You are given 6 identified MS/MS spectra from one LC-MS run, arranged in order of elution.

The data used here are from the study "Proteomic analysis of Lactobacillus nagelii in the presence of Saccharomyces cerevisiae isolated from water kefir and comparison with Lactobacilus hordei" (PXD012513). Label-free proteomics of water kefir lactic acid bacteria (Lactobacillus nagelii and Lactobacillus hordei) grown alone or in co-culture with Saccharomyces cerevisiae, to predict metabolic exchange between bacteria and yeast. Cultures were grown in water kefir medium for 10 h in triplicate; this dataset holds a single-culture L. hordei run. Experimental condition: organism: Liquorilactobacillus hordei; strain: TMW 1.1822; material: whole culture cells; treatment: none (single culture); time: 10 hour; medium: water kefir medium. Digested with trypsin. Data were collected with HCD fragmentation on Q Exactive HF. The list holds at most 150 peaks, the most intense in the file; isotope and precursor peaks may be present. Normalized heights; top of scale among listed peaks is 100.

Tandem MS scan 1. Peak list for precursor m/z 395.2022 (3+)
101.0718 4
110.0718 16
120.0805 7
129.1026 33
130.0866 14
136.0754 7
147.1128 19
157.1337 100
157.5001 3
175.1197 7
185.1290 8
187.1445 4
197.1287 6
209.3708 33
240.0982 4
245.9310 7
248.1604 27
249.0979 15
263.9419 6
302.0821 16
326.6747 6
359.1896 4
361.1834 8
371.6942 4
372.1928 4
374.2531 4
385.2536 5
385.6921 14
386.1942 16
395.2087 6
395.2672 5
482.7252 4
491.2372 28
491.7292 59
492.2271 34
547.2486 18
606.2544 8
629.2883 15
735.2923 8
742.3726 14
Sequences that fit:
- AIQELHDETK (almost certain, 98%)
Mods: none; Mass error: -2.8 ppm; Order not fixed by the main ion series: A1-I2, Q3-E4, H6-E8
Interpreted peaks: 101.0718 immonium Q, 110.0718 immonium H, 129.1026 y1-H2O+, 130.0866 y1-NH3+, 147.1128 y1+, 157.1337 a2+, 185.1290 b2+, 248.1604 y2+, 359.1896 y3-H2O+, 371.6942 y6++, 491.2372 y8-H2O++, 491.7292 y8-NH3++, 492.2271 y8-NH3++ iso1, 629.2883 y5+, 742.3726 y6+

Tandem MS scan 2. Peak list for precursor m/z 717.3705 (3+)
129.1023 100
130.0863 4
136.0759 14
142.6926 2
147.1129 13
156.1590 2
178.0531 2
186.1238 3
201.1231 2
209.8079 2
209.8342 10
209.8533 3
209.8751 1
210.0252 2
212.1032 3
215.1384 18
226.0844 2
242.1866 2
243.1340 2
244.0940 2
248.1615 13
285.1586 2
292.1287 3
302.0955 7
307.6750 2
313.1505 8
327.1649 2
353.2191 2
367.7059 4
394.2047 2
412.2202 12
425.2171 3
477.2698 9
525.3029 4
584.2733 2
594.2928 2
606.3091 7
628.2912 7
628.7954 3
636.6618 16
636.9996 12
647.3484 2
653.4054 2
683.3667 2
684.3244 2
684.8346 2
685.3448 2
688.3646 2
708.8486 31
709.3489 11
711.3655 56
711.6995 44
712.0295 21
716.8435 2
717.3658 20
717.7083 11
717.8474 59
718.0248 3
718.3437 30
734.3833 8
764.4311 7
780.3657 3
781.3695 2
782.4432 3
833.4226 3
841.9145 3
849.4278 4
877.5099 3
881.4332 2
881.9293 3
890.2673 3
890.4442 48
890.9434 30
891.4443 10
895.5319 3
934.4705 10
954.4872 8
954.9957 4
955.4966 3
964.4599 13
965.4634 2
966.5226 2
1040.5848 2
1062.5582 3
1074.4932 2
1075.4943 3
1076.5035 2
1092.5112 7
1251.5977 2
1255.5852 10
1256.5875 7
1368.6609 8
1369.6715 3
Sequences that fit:
- EIKPNTVIYQDDKETGATK (almost certain, 99%)
Mods: none; Mass error: -0.3 ppm; Order not fixed by the main ion series: E1-I2, N5-T6, T15-A17
Interpreted peaks: 129.1023 y1-H2O+, 130.0863 y1-NH3+, 136.0759 immonium Y, 147.1129 y1+, 201.1231 TV internal, 212.1032 PN internal, 215.1384 a2+, 242.1866 IK internal, 243.1340 b2+, 244.0940 QD internal, 248.1615 y2+, 292.1287 YQ internal, 313.1505 PNT internal, 353.2191 b3-H2O+, 367.7059 y7++, 412.2202 PNTV internal, 425.2171 y8++, 477.2698 y5+, 525.3029 PNTVI internal, 606.3091 y6+, 628.2912 y11++, 628.7954 y11++ iso1, 636.6618 y17+++, 636.9996 y17+++ iso1, 683.3667 b6+, 684.8346 y12++, 688.3646 PNTVIY internal, 708.8486 b12++, 709.3489 b12++ iso1, 711.3655 parent-H2O+++, 711.6995 parent-H2O+++ iso1, 712.0295 parent-H2O+++ iso2, 717.3658 parent+++, 734.3833 y13++, 764.4311 b7-H2O+, 782.4432 b7+, 841.9145 y15++, 849.4278 y8+, 877.5099 b8-H2O+, 881.4332 y16-H2O++, 881.9293 y16-NH3++, 890.4442 y16++, 890.9434 y16++ iso1, 891.4443 y16++ iso2, 895.5319 b8+, 954.4872 y17++, 954.9957 y17++ iso1, 955.4966 y17++ iso2, 964.4599 y9+, 965.4634 y9+ iso1, 1040.5848 b9-H2O+, 1074.4932 y10-H2O+, 1075.4943 y10-NH3+, 1076.5035 y10-NH3+ iso1, 1092.5112 y10+, 1255.5852 y11+, 1256.5875 y11+ iso1, 1368.6609 y12+, 1369.6715 y12+ iso1

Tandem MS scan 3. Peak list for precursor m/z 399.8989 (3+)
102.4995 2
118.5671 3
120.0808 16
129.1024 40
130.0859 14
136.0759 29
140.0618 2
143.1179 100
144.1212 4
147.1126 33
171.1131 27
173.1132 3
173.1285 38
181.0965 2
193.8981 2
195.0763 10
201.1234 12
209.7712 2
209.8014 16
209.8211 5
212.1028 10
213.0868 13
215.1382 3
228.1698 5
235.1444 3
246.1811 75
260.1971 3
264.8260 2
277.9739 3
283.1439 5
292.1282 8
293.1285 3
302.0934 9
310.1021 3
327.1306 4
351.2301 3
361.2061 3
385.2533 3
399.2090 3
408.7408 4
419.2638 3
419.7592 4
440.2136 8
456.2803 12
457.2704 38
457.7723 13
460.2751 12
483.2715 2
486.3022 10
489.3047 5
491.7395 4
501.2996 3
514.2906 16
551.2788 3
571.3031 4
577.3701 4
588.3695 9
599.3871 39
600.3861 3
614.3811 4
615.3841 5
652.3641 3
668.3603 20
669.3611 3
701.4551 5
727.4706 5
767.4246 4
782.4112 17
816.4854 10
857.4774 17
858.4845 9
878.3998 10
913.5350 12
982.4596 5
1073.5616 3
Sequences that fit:
- AVNPDIKVDVK (almost certain, 99%)
Mods: none; Mass error: -1.3 ppm; Order not fixed by the main ion series: A1-V2
Interpreted peaks: 129.1024 y1-H2O+, 130.0859 y1-NH3+, 143.1179 a2+, 144.1212 a2+ iso1, 147.1126 y1+, 171.1131 b2+, 212.1028 NP internal, 213.0868 PD internal, 228.1698 y2-H2O+, 246.1811 y2+, 327.1306 NPD internal, 351.2301 y6++, 361.2061 y3+, 408.7408 y7++, 440.2136 NPDI internal, 456.2803 DIKV internal, 457.2704 y8++, 457.7723 y8++ iso1, 460.2751 y4+, 514.2906 y9++, 588.3695 y5+, 668.3603 PDIKVD internal, 669.3611 PDIKVD internal iso1, 701.4551 y6+, 816.4854 y7+, 913.5350 y8+

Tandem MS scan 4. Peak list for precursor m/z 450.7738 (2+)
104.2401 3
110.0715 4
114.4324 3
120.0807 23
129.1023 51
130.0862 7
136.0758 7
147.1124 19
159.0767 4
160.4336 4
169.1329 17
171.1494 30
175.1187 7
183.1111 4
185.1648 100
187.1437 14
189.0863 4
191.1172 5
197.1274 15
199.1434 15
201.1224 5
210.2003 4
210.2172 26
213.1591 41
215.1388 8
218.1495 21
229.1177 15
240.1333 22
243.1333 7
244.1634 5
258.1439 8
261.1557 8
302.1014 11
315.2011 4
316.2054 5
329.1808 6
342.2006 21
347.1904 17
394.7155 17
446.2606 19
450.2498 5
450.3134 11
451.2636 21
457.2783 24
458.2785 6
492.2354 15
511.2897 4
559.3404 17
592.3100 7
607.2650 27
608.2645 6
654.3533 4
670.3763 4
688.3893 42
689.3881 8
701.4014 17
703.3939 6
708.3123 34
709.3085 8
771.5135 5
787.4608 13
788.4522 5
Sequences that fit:
- LVEIAIDK (almost certain, 99%)
Mods: none; Mass error: +0.3 ppm; Order not fixed by the main ion series: A5-D7
Interpreted peaks: 129.1023 y1-H2O+, 130.0862 y1-NH3+, 147.1124 y1+, 185.1648 a2+, 213.1591 b2+, 342.2006 b3+, 446.2606 y4+, 559.3404 y5+, 670.3763 y6-H2O+, 688.3893 y6+, 689.3881 y6+ iso1, 787.4608 y7+

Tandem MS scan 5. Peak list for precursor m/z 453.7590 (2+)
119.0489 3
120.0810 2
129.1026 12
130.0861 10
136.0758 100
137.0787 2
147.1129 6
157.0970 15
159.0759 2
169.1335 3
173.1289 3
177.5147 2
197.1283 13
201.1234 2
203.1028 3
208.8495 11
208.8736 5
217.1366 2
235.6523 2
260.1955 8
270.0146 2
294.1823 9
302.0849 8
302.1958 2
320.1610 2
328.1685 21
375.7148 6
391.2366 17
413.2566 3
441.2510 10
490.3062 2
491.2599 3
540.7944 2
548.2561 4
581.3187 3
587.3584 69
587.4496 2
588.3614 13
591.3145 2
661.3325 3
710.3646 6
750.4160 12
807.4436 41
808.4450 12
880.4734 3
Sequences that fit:
- VGYPVMLK (almost certain, 99%)
Mods: none; Mass error: -1.1 ppm; Order not fixed by the main ion series: none
Interpreted peaks: 129.1026 a2+, 130.0861 y1-NH3+, 136.0758 immonium Y, 137.0787 immonium Y iso1, 147.1129 y1+, 157.0970 b2+, 169.1335 PV-CO internal, 197.1283 PV internal, 260.1955 y2+, 294.1823 y5++, 320.1610 b3+, 328.1685 PVM internal, 375.7148 y6++, 391.2366 y3+, 441.2510 PVML internal, 490.3062 y4+, 587.3584 y5+, 588.3614 y5+ iso1, 750.4160 y6+, 807.4436 y7+, 808.4450 y7+ iso1

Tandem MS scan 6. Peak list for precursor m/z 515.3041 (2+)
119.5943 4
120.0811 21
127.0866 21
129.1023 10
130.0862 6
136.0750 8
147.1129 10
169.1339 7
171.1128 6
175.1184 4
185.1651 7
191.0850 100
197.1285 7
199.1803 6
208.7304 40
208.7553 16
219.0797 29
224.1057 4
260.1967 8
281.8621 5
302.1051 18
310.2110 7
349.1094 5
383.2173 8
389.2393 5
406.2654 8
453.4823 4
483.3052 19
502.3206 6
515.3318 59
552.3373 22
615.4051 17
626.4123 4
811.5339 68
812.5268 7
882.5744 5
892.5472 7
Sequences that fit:
- M[Oxidation]APVILELK (almost certain, 99%)
Mods: oxidation on M1; Mass error: -0.3 ppm; Order not fixed by the main ion series: P3-V4
Interpreted peaks: 129.1023 y1-H2O+, 130.0862 y1-NH3+, 147.1129 y1+, 169.1339 PV-CO internal, 191.0850 a2+, 197.1285 PV internal, 219.0797 b2+, 260.1967 y2+, 310.2110 PVI internal, 389.2393 y3+, 406.2654 y7++, 483.3052 parent-CH4SO++, 502.3206 y4+, 552.3373 PVILE internal, 615.4051 y5+, 811.5339 y7+, 882.5744 y8+